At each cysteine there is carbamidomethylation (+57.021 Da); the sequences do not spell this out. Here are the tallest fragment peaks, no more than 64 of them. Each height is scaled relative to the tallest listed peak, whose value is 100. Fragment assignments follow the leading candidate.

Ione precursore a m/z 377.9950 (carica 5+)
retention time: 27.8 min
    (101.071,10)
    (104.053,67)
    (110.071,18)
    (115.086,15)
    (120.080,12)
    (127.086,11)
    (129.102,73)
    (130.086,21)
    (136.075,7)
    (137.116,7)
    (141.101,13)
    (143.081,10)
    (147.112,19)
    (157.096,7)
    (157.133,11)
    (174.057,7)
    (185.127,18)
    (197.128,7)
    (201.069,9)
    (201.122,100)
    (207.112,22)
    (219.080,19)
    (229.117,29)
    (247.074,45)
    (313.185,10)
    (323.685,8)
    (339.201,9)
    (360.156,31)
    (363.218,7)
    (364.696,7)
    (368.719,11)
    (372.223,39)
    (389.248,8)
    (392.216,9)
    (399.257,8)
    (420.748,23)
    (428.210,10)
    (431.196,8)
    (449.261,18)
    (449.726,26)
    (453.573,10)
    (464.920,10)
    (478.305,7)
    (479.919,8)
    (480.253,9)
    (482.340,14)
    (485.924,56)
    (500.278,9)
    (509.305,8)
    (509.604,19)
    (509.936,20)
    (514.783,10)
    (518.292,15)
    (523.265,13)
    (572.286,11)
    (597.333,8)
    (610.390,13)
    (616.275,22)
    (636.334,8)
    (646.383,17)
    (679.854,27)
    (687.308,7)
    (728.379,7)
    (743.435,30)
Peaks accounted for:
- y1, 147.112
- y3, 389.248
- y4, 518.292
- y5, 646.383
- y6, 743.435
- y6²⁺, 372.223
- y7²⁺, 420.748
- y8²⁺, 449.261
- y9²⁺, 514.783
- y10²⁺, 572.286
- y11²⁺, 636.334
- y12²⁺, 679.854
- y12³⁺, 453.573
- y13²⁺, 728.379
- y13³⁺, 485.924
- y14³⁺, 509.604
- b2, 247.074
- b3, 360.156
- b4, 431.196
- y1-H2O, 129.102
- y1-NH3, 130.086
- y4-H2O, 500.278
- y6-H2O²⁺, 363.218
- a2, 219.080
- internal-LA-CO, 157.133
- internal-LA, 185.127
- internal-DL-CO, 201.122
- internal-DL, 229.117
- internal-PSK, 313.185
- internal-PSKD, 428.210
- internal-PKENK, 597.333
- internal-PSKDMG, 616.275
- imm(M), 104.053
- y14³⁺ isotope, 509.936
Best match: MDLAPSKDMGPPKENKK
Posterior probability: 99%
Mods: none | Molecular formula: C80H136N22O26S2 | Calculated mass: 1884.9438 Da | Precursor mass error: -2.7 ppm | Cleavages seen: 14 of 16 | Protein: Microtubule-associated protein 4 (MAP4, P27816) | Location: 362-378 | Taxon: Homo sapiens | Neutral mass: 1884.939 Da | Residues whose order the peaks leave open: M1-D2, N15-K16

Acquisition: The analysed material came from Homo sapiens. Sample details: extract: whole proteome; method: triplex SILAC (light/medium/heavy), basic reversed-phase fractionation, Q Exactive; silac mix: light lenalidomide 1 uM, medium lenalidomide 10 uM, heavy DMSO; fraction: 20. For digestion, trypsin was used. Fragmented using HCD.